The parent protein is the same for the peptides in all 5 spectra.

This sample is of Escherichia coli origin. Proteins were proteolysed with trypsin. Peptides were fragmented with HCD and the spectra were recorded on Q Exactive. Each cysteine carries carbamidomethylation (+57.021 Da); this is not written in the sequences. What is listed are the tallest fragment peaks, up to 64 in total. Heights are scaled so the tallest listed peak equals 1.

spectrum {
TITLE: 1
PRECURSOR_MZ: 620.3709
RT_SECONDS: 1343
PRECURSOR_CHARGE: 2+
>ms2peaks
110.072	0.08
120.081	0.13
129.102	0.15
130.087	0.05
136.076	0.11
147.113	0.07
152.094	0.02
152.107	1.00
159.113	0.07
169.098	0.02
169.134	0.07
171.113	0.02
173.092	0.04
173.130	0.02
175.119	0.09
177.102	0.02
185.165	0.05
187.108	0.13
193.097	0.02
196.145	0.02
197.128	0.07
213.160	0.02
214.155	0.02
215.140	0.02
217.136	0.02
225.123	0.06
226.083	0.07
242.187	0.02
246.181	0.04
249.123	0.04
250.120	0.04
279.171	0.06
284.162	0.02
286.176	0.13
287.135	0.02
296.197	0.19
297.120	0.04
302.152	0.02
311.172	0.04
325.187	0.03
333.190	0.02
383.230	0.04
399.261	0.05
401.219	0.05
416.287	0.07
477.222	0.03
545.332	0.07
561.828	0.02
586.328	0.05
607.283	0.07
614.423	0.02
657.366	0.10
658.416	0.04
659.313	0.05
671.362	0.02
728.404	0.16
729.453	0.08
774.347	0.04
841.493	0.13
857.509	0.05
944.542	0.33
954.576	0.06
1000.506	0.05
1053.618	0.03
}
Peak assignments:
147.113,y1
246.181,y2
416.287,y4
545.332,y5
658.416,y6
729.453,y7
857.509,y8
944.542,y9
296.197,b2
383.230,b3
129.102,y1-18
130.087,y1-17
399.261,y4-17
561.828,y10-18^2
279.171,b2-17
287.135,int(SQA)
Hits:
  VK(cr)SQAIEGLVK (0.99)

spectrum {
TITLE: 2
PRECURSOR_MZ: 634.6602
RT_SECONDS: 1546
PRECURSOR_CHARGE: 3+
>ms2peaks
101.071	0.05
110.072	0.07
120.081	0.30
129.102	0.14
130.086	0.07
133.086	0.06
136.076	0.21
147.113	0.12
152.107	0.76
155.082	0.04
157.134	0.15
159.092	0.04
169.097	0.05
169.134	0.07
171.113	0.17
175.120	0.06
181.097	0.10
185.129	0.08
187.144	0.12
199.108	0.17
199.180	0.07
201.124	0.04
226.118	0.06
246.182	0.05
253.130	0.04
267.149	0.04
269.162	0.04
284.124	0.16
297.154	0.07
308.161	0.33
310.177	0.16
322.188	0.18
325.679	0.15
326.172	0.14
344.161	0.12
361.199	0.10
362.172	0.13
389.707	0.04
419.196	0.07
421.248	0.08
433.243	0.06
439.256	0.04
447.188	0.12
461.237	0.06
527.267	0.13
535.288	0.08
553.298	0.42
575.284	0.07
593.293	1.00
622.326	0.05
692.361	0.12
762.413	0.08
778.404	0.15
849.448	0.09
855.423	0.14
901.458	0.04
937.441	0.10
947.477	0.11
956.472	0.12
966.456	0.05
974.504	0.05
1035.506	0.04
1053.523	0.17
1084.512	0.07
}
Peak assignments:
147.113,y1
310.177,y2
593.293,y5
297.154,y5^2
692.361,y6
855.423,y7
956.472,y8
1053.523,y9
527.267,y9^2
326.172,b2
439.256,b3
553.298,b4
325.679,b5^2
361.199,b6^2
778.404,b7
389.707,b7^2
849.448,b8
129.102,y1-18
130.086,y1-17
575.284,y5-18
1035.506,y9-18
308.161,b2-18
421.248,b3-18
535.288,b4-18
155.082,int(PG)
169.097,int(PA)
171.113,int(PT-28)
181.097,int(PT-18)
199.108,int(PT)
226.118,int(PAG)
284.124,int(PGE)
344.161,int(PTY-18)
362.172,int(PTY)
447.188,int(PGEY)
461.237,int(PTYV)
136.076,Imm-Y
Hits:
  EK(cr)INPAGAPTYVPGEYK (0.99)

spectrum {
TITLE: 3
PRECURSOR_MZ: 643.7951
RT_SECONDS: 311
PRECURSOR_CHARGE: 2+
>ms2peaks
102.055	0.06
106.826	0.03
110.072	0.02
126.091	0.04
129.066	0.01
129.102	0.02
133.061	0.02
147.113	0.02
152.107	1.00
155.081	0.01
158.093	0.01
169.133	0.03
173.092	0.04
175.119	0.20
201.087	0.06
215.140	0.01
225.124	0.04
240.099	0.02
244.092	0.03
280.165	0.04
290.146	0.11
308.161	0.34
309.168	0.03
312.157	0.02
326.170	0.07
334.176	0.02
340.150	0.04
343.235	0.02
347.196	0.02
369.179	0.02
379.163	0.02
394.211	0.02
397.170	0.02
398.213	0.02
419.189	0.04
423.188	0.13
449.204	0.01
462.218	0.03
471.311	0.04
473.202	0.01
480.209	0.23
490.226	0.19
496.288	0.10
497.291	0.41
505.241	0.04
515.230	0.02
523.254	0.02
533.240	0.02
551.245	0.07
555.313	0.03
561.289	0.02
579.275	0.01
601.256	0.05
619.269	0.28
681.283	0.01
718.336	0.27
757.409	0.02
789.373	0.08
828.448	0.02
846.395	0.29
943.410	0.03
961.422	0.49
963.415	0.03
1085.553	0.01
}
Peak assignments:
175.119,y1
290.146,y2
419.189,y3
490.226,y4
619.269,y5
718.336,y6
789.373,y7
846.395,y8
961.422,y9
579.275,y10^2
326.170,b2
158.093,y1-17
473.202,y4-17
601.256,y5-18
943.410,y9-18
308.161,b2-18
423.188,b3-18
480.209,b4-18
551.245,b5-18
102.055,a1
129.066,int(GA)
173.092,int(EA-28)
201.087,int(EA)
244.092,int(DGA)
312.157,int(K(cr)D)
369.179,int(K(cr)DG)
Hits:
  EK(cr)DGAVEAEDR (0.99)

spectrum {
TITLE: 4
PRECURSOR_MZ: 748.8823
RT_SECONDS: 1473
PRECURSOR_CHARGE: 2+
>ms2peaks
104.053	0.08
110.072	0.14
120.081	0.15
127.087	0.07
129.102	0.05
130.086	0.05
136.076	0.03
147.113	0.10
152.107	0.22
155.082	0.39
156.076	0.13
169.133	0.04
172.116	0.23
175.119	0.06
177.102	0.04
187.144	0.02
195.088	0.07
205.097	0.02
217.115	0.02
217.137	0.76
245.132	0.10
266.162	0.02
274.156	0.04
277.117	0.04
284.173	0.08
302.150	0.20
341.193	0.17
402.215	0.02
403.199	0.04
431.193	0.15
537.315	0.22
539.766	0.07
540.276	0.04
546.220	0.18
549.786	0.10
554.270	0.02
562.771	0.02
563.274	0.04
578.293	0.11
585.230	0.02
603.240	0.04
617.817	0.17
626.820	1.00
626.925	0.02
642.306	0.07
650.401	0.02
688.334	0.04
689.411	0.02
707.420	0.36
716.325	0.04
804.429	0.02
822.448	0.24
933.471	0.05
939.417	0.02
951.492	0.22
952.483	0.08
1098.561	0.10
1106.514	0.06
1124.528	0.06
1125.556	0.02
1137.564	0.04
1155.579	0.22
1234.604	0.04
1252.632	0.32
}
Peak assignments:
147.113,y1
284.173,y2
341.193,y3
537.315,y4
650.401,y5
707.420,y6
822.448,y7
951.492,y8
1098.561,y9
549.786,y9^2
1155.579,y10
578.293,y10^2
1252.632,y11
626.820,y11^2
245.132,b2
129.102,y1-18
130.086,y1-17
266.162,y2-18
804.429,y7-18
933.471,y8-18
1137.564,y10-18
617.817,y11-18^2
217.137,a2
127.087,int(PG-28)
155.082,int(PG)
177.102,int(GF-28)
195.088,int(GH)
205.097,int(GF)
277.117,int(FE)
302.150,int(PGF)
431.193,int(PGFE)
546.220,int(PGFED)
603.240,int(PGFEDG)
104.053,Imm-M
110.072,Imm-H
120.081,Imm-F
Hits:
  MIPGFEDGIK(cr)GHK (0.99)

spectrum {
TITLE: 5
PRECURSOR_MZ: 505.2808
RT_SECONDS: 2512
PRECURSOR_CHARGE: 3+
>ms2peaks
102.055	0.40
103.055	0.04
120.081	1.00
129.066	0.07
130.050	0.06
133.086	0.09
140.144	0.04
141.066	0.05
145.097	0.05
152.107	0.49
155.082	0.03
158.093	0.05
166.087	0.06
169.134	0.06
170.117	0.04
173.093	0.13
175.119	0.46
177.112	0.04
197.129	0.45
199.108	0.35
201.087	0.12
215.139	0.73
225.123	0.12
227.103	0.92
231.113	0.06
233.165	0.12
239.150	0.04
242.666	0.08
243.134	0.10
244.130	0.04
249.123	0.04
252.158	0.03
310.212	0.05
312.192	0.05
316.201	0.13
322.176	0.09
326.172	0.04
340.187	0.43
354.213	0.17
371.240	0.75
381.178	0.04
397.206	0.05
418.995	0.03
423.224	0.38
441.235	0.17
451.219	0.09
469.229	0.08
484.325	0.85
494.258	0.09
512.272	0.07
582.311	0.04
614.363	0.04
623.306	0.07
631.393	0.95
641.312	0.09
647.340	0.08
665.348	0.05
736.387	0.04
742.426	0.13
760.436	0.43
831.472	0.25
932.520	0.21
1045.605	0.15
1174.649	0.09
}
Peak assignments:
175.119,y1
371.240,y2
484.325,y3
242.666,y3^2
631.393,y4
316.201,y4^2
760.436,y5
831.472,y6
932.520,y7
1045.605,y8
1174.649,y9
243.134,b2
340.187,b3
469.229,b4
582.311,b5
158.093,y1-17
354.213,y2-17
614.363,y4-17
742.426,y5-18
225.123,b2-18
322.176,b3-18
451.219,b4-18
665.348,b6-18
736.387,b7-18
102.055,a1
215.139,a2
312.192,a3
441.235,a4
145.097,int(TA-28)
155.082,int(TA-18)
173.093,int(TA)
199.108,int(PE-28)
201.087,int(AE)
227.103,int(PE)
310.212,int(IK(cr))
512.272,int(PELTA)
641.312,int(PELTAE)
120.081,Imm-F
Hits:
  ELPELTAEFIK(cr)R (0.99)

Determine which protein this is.
Trigger factor (tig, P0A851).

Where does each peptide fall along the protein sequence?
EKINPAGAPTYVPGEYK (82-98), EKDGAVEAEDR (153-163), MIPGFEDGIKGHK (194-206), ELPELTAEFIKR (244-255), VKSQAIEGLVK (286-296).

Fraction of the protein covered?
Sequence coverage: 64/432 residues, 15%.